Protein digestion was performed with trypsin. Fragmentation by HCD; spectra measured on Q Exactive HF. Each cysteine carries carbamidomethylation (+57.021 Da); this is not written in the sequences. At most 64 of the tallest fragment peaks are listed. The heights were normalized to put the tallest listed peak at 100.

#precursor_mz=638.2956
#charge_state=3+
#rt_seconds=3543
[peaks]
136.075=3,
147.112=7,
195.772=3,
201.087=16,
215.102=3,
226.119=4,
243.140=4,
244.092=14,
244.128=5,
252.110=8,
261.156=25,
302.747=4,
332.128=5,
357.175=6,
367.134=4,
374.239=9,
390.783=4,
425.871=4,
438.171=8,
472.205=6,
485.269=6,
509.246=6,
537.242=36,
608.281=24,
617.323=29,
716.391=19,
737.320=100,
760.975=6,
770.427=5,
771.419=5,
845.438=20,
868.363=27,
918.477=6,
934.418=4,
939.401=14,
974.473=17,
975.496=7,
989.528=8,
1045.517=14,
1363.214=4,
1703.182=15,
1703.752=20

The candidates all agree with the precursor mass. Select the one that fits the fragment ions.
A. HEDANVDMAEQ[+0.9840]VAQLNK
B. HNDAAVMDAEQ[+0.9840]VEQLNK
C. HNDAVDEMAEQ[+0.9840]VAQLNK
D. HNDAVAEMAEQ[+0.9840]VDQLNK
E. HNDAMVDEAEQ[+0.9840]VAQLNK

D, namely HNDAVAEMAEQ[+0.9840]VDQLNK. b and y ions matched: 3 for A, 7 for B, 7 for C, 16 for D and 6 for E.

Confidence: 99%
Ions assigned: 147.112 is y1 | 201.087 is internal AE | 215.102 is internal VD | 243.140 is y4-NH3(2+) | 244.092 is internal DQ | 244.128 is y2-NH3 | 252.110 is b2 | 261.156 is y2 | 332.128 is internal AEM | 357.175 is internal DQL | 367.134 is b3 | 374.239 is y3 | 438.171 is b4 | 472.205 is internal Q[+0.9840]VDQ | 485.269 is y4-NH3 | 509.246 is a5 | 537.242 is b5 | 608.281 is b6 | 617.323 is y5 | 716.391 is y6 | 737.320 is b7 | 845.438 is y7 | 868.363 is b8 | 939.401 is b9 | 974.473 is y8 | 1045.517 is y9